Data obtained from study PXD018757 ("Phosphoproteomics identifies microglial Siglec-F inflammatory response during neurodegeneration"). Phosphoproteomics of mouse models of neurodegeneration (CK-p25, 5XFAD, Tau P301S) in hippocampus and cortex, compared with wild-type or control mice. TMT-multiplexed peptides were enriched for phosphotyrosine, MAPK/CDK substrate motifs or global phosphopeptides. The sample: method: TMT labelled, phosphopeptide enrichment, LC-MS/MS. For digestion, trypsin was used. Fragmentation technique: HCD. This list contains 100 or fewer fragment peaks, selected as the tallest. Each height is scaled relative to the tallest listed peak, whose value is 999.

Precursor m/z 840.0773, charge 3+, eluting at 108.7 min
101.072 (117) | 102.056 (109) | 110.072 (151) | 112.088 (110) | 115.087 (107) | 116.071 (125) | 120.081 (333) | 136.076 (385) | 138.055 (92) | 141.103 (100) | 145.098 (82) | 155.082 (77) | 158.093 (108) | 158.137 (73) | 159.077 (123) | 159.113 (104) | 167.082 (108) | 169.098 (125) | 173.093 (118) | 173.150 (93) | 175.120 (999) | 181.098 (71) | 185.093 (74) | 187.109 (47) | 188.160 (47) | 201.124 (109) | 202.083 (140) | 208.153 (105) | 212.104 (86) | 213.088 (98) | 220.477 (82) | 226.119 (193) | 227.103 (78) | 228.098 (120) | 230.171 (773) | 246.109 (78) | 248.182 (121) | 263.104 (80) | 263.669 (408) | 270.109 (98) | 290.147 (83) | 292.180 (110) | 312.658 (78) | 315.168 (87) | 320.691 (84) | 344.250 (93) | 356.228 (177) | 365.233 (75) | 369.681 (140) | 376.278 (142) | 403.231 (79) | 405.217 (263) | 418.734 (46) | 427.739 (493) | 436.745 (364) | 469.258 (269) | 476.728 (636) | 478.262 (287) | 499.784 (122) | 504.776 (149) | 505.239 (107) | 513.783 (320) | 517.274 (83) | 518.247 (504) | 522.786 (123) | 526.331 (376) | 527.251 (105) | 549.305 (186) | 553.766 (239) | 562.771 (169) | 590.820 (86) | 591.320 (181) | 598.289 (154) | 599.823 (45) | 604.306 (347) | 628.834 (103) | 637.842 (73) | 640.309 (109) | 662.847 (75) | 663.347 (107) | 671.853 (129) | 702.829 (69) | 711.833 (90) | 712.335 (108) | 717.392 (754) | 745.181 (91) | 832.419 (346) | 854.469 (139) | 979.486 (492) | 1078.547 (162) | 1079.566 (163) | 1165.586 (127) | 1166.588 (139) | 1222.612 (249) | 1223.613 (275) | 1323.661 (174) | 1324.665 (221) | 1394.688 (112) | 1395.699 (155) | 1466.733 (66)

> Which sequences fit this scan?
[TMT6plex]-RGT[Phospho]GGVDTAATGSVFDISNLDR
How sure: very strong
Could also be: none close

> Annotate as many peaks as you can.
112.09 immonium R-NH3, 120.08 immonium F, 145.10 TA-CO internal, 155.08 TA-H2O internal, 158.09 y1-NH3, 159.08 TG internal, 159.11 SV-CO internal, 169.10 SV-H2O internal, 173.09 TA internal, 175.12 y1, 187.11 SV internal, 201.12 IS internal, 202.08 SN internal, 228.10 TGS-H2O internal, 230.17 intact tag, 246.11 TGS internal, 263.10 FD internal, 263.67 b3-H3PO4++, 290.15 y2, 292.18 b4-H3PO4++, 312.66 b3++, 315.17 ISN internal, 320.69 b5-H3PO4++, 369.68 b5++, 403.23 y3, 427.74 b7-H3PO4++, 476.73 b7++, 478.26 b8-H3PO4++, 513.78 b9-H3PO4++, 517.27 y4, 518.25 b8-H2O++, 526.33 b3-H3PO4, 527.25 b8++, 549.31 b10-H3PO4++, 553.77 b9-H2O++, 562.77 b9++, 598.29 b10++, 599.82 b11-H3PO4++, 604.31 y5, 671.85 b13-H3PO4++, 711.83 b13-H2O++, 712.34 b13-H2O++ 13C, 717.39 y6, 832.42 y7, 854.47 b7-H3PO4, 979.49 y8, 1078.55 y9, 1165.59 y10, 1166.59 y10 13C, 1222.61 y11, 1223.61 y11 13C, 1323.66 y12, 1324.67 y12 13C, 1394.69 y13, 1395.70 y13 13C

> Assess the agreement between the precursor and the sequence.
The error is +1.5 ppm, given a calculated m/z of 840.0761.

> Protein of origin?
Creatine kinase U-type, mitochondrial (Ckmt1, P30275), residues 354 to 375.

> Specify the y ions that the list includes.
y1, y2, y3, y4, y5, y6, y7, y8, y9, y10, y11, y12 and y13.